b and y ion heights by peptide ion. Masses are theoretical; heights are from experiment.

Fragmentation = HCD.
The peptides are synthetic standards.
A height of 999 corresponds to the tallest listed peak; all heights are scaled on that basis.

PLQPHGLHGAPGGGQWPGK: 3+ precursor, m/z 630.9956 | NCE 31
147.113 = 96 = y1
204.134 = 89 = y2
211.144 = 315 = b2
301.187 = 686 = y3
308.166 = 18 = y5++
339.203 = 385 = b3
440.743 = 72 = b8++
442.225 = 361 = y9++
469.254 = 232 = b9++
487.266 = 135 = y4
504.772 = 246 = b10++
574.783 = 78 = y12++
630.336 = 19 = b6
631.325 = 999 = y13++
638.831 = 54 = b14++
659.836 = 48 = y14++
672.346 = 20 = y6
702.860 = 111 = b15++
728.366 = 155 = y15++
729.368 = 86 = y7
743.420 = 58 = b7
776.892 = 526 = y16++
786.389 = 133 = y8
795.900 = 20 = b16++
880.479 = 46 = b8
883.442 = 548 = y9
897.463 = 84 = y18++
954.479 = 45 = y10
1008.537 = 156 = b10
1011.501 = 123 = y11
1148.560 = 117 = y12

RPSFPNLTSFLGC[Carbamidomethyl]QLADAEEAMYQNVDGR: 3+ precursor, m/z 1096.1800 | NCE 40
175.119 = 406 = y1
232.140 = 999 = y2
347.167 = 165 = y3
446.236 = 97 = y4
488.262 = 146 = b4
560.279 = 168 = y5
688.337 = 114 = y6
699.357 = 192 = b6
812.441 = 131 = b7
851.401 = 293 = y7
913.489 = 147 = b8
1000.521 = 165 = b9
1053.478 = 250 = y9
1147.589 = 228 = b10
1182.521 = 162 = y10
1260.674 = 177 = b11
1311.563 = 115 = y11
1317.695 = 216 = b12
1382.600 = 173 = y12
1497.627 = 124 = y13
1568.665 = 101 = y14

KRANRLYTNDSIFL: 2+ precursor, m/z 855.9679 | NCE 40
132.102 = 20 = y1
279.170 = 174 = y2
285.203 = 50 = b2
356.240 = 54 = b3
451.770 = 27 = b7++
470.283 = 31 = b4
502.293 = 19 = b8++
559.315 = 89 = b9++
616.828 = 999 = b10++
621.330 = 18 = y10++
626.385 = 19 = b5
660.344 = 154 = b11++
716.886 = 47 = b12++
790.421 = 34 = b13++
791.920 = 15 = y13++
1003.580 = 10 = b8
1117.623 = 10 = b9
1232.649 = 12 = b10
1426.733 = 11 = y12

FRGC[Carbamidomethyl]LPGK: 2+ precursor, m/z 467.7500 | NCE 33
147.113 = 325 = y1
204.134 = 271 = y2
261.118 = 50 = b4++
301.187 = 876 = y3
317.660 = 41 = b5++
361.198 = 21 = b3
366.187 = 30 = b6++
394.216 = 14 = y7++
394.697 = 5 = b7++
414.271 = 26 = y4
521.229 = 395 = b4
574.302 = 6 = y5
631.323 = 64 = y6
634.313 = 999 = b5
731.366 = 11 = b6
787.424 = 5 = y7
788.387 = 307 = b7

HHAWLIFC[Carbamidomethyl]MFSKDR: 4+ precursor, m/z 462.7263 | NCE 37
169.096 = 123 = y4+++
175.119 = 927 = y1
266.624 = 330 = b4++
275.125 = 953 = b2
290.146 = 169 = y2
346.162 = 360 = b3
472.210 = 397 = y7++
505.273 = 576 = y4
532.242 = 563 = b4
545.744 = 305 = y8++
645.326 = 391 = b5
652.341 = 999 = y5
672.312 = 121 = b10++
783.382 = 975 = y6
943.412 = 618 = y7
1090.481 = 279 = y8